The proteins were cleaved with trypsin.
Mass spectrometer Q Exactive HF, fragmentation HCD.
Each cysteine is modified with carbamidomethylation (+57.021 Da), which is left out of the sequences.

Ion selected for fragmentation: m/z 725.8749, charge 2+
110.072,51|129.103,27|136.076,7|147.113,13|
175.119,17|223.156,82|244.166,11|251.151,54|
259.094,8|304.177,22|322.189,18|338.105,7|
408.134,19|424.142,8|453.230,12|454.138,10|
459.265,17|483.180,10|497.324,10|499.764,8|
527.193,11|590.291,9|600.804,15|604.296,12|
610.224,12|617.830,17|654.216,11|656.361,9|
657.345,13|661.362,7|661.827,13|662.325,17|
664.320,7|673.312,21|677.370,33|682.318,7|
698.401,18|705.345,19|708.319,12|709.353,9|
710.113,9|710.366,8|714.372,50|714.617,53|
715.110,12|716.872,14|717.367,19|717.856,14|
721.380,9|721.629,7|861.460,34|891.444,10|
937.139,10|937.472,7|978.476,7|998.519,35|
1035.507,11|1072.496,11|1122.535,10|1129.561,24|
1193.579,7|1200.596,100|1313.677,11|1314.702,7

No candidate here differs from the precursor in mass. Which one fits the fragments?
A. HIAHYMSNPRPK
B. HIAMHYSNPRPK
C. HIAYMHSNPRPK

B. Compare the matched b and y ions: 12 for A, 17 for B and 12 for C.

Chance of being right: 99%
Marked peaks:
imm H: 110.072
y1-H2O: 129.103
imm Y: 136.076
y1: 147.113
a2: 223.156
y2: 244.166
b2: 251.151
b3-H2O: 304.177
b3: 322.189
b4: 453.230
y4: 497.324
y8^2: 499.764
b5: 590.291
y10^2: 600.804
b10^2: 604.296
y11^2: 657.345
y6: 698.401
prec-H2O^2: 716.872
prec-NH3^2: 717.367
y7: 861.460
y8: 998.519
y9: 1129.561
y10: 1200.596
y11: 1313.677